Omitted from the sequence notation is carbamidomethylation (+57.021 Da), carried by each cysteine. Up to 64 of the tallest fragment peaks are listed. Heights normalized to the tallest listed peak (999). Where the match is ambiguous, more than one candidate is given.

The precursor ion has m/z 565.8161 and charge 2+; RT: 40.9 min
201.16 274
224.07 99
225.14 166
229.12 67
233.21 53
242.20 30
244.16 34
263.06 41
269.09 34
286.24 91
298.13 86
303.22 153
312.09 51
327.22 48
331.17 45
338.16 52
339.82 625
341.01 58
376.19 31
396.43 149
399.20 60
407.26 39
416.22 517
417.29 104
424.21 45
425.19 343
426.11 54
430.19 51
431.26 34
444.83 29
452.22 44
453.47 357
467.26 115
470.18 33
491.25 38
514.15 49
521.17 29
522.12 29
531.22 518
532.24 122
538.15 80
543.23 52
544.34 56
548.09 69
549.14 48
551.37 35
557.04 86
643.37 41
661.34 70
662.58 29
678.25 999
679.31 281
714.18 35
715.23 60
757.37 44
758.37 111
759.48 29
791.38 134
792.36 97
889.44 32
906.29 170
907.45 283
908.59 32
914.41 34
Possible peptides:
#1 [-17.0265]-QIDIFDIKR (prob. 0.99)
PTMs: cyclisation to pyroglutamate on the N-terminus
Elemental formula: C52H83N13O15
Calculated mass: 1129.6132 Da
Error: +4.0 ppm
Share of listed intensity explained: 62%
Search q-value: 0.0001
From protein: Immunity protein YqcF (yqcF, P45941)
Protein positions: 180-188
Taxon: Bacillus subtilis
Precursor neutral mass: 1129.618 Da
Stretches of unproven order: Q1-I2, K8-R9
Peak assignments:
225.14,b2
286.24,y2-NH3
303.22,y2
312.09,a3
339.82,y5²⁺ or b3
396.43,y6²⁺
399.20,y3-NH3
416.22,y3
417.29,y3 13C
453.47,y7²⁺ or b4
514.15,y4-NH3
531.22,y4
532.24,y4 13C
557.04,prec-H2O²⁺
661.34,y5-NH3
678.25,y5
679.31,y5 13C
715.23,b6
791.38,y6
889.44,y7-NH3
906.29,y7

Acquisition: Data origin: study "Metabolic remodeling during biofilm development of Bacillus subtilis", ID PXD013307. Species sampled: Bacillus subtilis subsp. subtilis NCIB 3610 = ATCC 6051 = DSM 10. Proteins were subjected to digestion with trypsin. Ions fragmented via HCD. Fragment tolerance: 0.5 m/z.